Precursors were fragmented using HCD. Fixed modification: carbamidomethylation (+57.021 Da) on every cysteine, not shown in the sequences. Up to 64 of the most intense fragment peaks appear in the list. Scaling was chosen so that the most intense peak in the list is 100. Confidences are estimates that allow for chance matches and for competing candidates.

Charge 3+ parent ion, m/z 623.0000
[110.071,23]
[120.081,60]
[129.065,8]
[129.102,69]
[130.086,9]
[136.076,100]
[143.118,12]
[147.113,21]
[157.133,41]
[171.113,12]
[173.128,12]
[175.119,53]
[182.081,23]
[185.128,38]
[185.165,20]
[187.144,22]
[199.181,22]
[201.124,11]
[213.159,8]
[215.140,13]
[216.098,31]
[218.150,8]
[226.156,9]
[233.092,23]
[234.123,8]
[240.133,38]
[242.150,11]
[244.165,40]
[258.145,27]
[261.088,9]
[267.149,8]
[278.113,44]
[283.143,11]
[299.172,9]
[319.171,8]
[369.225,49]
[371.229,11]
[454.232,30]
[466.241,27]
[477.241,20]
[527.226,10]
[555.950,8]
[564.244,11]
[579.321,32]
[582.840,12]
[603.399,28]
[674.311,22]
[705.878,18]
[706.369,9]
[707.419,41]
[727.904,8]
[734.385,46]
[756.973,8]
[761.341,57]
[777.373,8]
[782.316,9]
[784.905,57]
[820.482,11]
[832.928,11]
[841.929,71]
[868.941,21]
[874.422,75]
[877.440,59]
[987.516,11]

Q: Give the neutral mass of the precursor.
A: It comes to 1865.978 Da, via (m/z − 1.00728) × 3.

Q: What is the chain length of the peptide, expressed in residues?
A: 17 residues long.

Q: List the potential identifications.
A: IANTGMDTDKIKIFGSR
Estimated probability: 90%
Not ruled out: nothing close

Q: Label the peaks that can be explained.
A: y(15) 2+ at 841.929, immonium F at 120.081, y(16) 2+ at 877.440, y(14) 2+ at 784.905, y(1) at 175.119, y(13) 2+ at 734.385, y(6) at 707.419, a(2) at 157.133, b(2) at 185.128, y(5) at 579.321, y(4) at 466.241, y(16)-NH3 2+ at 868.941, y(12) 2+ at 705.878, y(10) 2+ at 582.840, y(15)-H2O 2+ at 832.928, b(3) at 299.172, y(3) at 319.171

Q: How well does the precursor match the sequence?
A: Compared with the calculated m/z (622.9963), the error amounts to +6.0 ppm.

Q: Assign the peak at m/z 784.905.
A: mz=784.905; ion=y(14) 2+; description=the last 14 residues (TGMDTDKIKIFGSR), charge 2+

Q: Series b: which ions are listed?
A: b2 and b3.